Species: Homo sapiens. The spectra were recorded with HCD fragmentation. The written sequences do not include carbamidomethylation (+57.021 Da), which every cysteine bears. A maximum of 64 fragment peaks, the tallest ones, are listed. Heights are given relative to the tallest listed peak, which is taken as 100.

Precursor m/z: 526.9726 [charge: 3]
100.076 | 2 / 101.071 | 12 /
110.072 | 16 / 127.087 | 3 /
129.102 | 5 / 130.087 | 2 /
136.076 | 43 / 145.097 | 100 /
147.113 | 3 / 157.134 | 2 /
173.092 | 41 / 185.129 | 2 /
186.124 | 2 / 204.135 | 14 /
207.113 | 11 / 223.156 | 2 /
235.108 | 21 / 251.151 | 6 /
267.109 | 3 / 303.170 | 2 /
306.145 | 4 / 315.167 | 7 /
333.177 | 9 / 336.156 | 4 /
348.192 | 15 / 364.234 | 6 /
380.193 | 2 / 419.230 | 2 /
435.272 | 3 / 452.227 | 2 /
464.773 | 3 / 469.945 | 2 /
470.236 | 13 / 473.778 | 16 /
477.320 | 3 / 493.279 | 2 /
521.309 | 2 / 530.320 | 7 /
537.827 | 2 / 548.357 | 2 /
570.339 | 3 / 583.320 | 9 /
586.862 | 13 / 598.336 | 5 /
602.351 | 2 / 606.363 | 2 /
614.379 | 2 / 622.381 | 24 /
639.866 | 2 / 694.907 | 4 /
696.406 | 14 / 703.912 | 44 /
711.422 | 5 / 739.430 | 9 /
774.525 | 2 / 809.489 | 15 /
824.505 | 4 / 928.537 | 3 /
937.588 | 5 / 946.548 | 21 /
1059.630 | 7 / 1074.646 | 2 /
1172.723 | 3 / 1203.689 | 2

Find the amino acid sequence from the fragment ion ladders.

Precursor m/z = 526.9726, charge = 3+, neutral mass = 1577.896 Da.

y ions in order from the C-terminus, measured from water plus a proton (19.018):
y1 147.113: +128.095 = K
y2 204.135: +57.022 = G
y3 333.177: +129.042 = E
y4 470.236: +137.059 = H
y5 583.320: +113.084 = L/I
y6 696.406: +113.086 = L/I
y7 809.489: +113.083 = L/I
y8 946.548: +137.059 = H
y9 1059.630: +113.082 = L/I
y10 1172.723: +113.093 = L/I
Gap from the last y ion to MH+: 406.18 = a stretch of undetermined residues

b ladder (N-terminus first), start = proton (1.007):
b2 173.092: +172.085 = a gap consistent with A + T
b3 336.156: +163.064 = Y

b 336.156 plus y 1172.723 differs from the neutral mass plus two protons by 71.03 = A

The steps fix <172.085>YALLHLLLHEGK, where a mass stands for residues that they leave open. L = Leu or Ile.

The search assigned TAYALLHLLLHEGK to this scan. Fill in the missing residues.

TA accounts for the 172.085 gap (calc. 172.085).
Peptide mass: 1577.893 Da (calculated).

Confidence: 99%
Fragment annotation: 110.072 [Imm-H], 129.102 [y1-H2O], 130.087 [y1-NH3], 136.076 [Imm-Y], 145.097 [a2], 147.113 [y1], 157.134 [int AL-CO], 173.092 [b2], 185.129 [int AL], 186.124 [y2-H2O], 204.135 [y2], 207.113 [int AY-CO], 223.156 [int LH-CO], 235.108 [int AY], 251.151 [int LH], 267.109 [int HE], 306.145 [int AYA], 315.167 [y3-H2O], 333.177 [y3], 336.156 [b3], 348.192 [int YAL], 364.234 [int LLH], 380.193 [int LHE], 419.230 [int AYAL], 435.272 [int ALLH], 452.227 [y4-H2O], 464.773 [y8-H2O++], 470.236 [y4], 473.778 [y8++], 477.320 [int LLHL], 493.279 [int LLHE], 521.309 [y9-H2O++], 530.320 [y9++], 583.320 [y5], 586.862 [y10++], 622.381 [y11++], 694.907 [y12-H2O++], 696.406 [y6], 703.912 [y12++], 739.430 [y13++], 809.489 [y7], 928.537 [y8-H2O], 946.548 [y8], 1059.630 [y9], 1172.723 [y10]